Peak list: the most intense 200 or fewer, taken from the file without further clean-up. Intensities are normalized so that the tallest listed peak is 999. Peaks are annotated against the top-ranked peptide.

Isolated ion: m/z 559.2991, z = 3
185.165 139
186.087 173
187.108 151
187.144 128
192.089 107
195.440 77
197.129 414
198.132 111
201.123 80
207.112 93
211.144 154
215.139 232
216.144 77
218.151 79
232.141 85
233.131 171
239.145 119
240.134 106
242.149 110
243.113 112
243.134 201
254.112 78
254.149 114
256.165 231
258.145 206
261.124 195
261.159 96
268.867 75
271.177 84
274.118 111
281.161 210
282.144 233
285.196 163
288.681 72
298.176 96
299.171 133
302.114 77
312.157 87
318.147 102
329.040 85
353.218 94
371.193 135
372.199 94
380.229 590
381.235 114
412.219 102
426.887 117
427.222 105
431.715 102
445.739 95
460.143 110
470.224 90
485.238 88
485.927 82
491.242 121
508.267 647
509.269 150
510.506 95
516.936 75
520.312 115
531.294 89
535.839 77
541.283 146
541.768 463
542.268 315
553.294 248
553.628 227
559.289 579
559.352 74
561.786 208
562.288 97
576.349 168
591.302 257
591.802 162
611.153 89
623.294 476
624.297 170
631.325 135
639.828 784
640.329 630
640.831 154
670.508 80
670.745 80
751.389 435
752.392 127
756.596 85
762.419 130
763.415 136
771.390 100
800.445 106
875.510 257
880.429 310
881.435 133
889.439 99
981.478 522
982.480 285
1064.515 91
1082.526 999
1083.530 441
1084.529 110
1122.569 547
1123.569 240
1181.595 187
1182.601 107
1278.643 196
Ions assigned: 508.27 y3; 623.29 y4; 751.39 y5; 880.43 y6; 981.48 y7; 491.24 y7^2+; 1082.53 y8; 541.77 y8^2+; 1181.60 y9; 591.30 y9^2+; 1278.64 y10; 639.83 y10^2+; 186.09 b2; 299.17 b3; 431.72 y6-H2O^2+; 1064.52 y8-H2O; 281.16 b3-H2O; 282.14 b3-NH3; 380.23 b4-H2O; 576.35 b6-H2O; 271.18 a3; 553.29 precursor-H2O^3+; 197.13 VP internal; 201.12 VT internal; 240.13 EK-H2O internal; 258.15 EK internal; 274.12 DW-CO internal; 298.18 PVT internal; 302.11 DW internal; 198.13 VP internal 13C; 381.24 b4-H2O 13C; 509.27 y3 13C; 542.27 y8^2+ 13C; 553.63 precursor-H2O^3+ 13C; 591.80 y9^2+ 13C; 624.30 y4 13C; 640.33 y10^2+ 13C; 640.83 y10^2+ 13C2; 752.39 y5 13C; 881.44 y6 13C; 982.48 y7 13C; 1083.53 y8 13C; 1084.53 y8 13C2; 1182.60 y9 13C
Top candidate: QGLVPVTTEKDWFR
Estimated confidence: 99%
Modified residues: none; Precursor error: +1.5 ppm; Explained intensity: 59%; Bonds covered: 10 of 13; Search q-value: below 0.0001; Organism: Chlorobaculum tepidum; Observed mass: 1674.875 Da; Stretches of unproven order: Q1-G2, W12-R14

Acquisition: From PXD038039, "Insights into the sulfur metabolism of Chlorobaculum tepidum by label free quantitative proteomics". Sample source (organism): Chlorobaculum tepidum TLS. Experimental condition: material: whole cell lysate; time: 40 hours post incubation. Cleaved with trypsin. MS2 fragmentation method: HCD.